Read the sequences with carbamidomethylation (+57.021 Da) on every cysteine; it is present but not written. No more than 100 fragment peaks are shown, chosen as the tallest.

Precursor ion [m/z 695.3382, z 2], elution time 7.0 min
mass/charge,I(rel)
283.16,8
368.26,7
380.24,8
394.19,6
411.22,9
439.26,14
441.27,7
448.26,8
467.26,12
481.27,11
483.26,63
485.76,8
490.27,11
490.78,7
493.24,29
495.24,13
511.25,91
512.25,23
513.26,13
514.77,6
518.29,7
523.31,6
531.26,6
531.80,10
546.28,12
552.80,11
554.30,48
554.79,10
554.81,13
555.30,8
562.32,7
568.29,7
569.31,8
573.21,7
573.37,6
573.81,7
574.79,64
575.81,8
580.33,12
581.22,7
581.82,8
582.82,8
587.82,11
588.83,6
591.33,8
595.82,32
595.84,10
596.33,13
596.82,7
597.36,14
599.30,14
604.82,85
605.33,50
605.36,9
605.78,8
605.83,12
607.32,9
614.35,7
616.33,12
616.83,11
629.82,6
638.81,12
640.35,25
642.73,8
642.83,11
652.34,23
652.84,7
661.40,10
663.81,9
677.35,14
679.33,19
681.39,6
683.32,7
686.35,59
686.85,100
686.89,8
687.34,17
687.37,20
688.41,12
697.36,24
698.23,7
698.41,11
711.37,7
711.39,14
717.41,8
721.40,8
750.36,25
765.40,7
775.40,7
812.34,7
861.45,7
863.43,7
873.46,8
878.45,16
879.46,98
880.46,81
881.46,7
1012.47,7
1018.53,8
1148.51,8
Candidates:
1. SAQSHPAAKTQTY	0.99
PTMs: none
Chemical formula: C59H92N18O21
Calculated mass: 1388.6684 Da
Intensity explained: 40%
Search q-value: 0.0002
Protein match: Sorbin and SH3 domain-containing protein 2 (SORBS2, O94875)
Location: 134-146
Measured neutral mass: 1388.662 Da
Stretches of unproven order: S1-A2, Q3-H5, P6-A7
Ions assigned: 283.16: y2, 411.22: y3, 512.25: y4, 640.35: y5, 711.39: y6, 879.46: y8, 616.33: y11^2+, 511.25: b5, 679.33: b7, 750.36: b8, 878.45: b9, 554.30: b11^2+, 604.82: b12^2+, 394.19: y3-NH3, 495.24: y4-NH3, 765.40: y7-NH3, 493.24: b5-H2O, 591.33: b6-NH3, 661.40: b7-H2O, 483.26: a5, 580.33: a6, 686.35: p-H2O^2+

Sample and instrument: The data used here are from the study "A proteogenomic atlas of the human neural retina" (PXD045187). The sample comes from Homo sapiens. Digestion protease: chymotrypsin. The mass spectrometer was timsTOF Pro 2. Fragment masses are of low resolution, good to about 0.5 m/z.